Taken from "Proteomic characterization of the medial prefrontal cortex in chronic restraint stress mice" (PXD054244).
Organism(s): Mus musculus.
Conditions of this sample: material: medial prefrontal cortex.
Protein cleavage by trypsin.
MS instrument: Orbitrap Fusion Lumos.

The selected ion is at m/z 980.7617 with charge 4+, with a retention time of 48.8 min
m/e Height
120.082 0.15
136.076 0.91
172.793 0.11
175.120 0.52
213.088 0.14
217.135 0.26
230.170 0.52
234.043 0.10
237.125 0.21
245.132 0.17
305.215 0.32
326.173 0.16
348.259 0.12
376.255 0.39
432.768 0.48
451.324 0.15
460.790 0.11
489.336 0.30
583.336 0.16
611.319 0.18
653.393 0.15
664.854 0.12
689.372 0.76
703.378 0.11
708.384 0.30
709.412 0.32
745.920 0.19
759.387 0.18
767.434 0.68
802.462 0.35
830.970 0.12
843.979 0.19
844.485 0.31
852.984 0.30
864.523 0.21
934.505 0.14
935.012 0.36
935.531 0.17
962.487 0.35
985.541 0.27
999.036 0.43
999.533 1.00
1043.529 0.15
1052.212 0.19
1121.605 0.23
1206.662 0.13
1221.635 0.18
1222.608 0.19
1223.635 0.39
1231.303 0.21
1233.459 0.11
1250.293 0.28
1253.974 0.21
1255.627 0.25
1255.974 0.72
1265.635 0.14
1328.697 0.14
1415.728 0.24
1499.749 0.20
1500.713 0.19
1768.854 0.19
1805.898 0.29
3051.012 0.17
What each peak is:
120.082	imm(F)
136.076	imm(Y)
175.120	y1
213.088	internal-PD
217.135	internal-PF-CO
245.132	internal-PF
305.215	cleaved tag
326.173	internal-PDL
348.259	a1
376.255	b1
432.768	y4²⁺
489.336	b2
583.336	b7²⁺
664.854	y8²⁺
689.372	b9²⁺
745.920	b10²⁺
767.434	b4
802.462	b11²⁺
843.979	b12-H2O²⁺
844.485	b12-NH3²⁺
852.984	b12²⁺
864.523	y4
934.505	b13²⁺
962.487	y13²⁺
999.036	b14²⁺
999.533	b14²⁺ isotope
1328.697	y8
1415.728	y9
1499.749	y10-NH3
Proposed sequence: [TMTpro]-AIYDIERPDLITYEPFYTSGYEDK[TMTpro]QER [firm, 99%]
Modified residues: a TMTpro tag on the N-terminus and a TMTpro tag on K24; Monoisotopic mass: 3918.9813 Da; Mass error: +9.3 ppm; Species: Mus musculus; Precursor neutral mass: 3919.018 Da; Residues whose order the peaks leave open: Y3-D4, I5-R7, P8-D9, P15-T18, G20-D23, K24-E26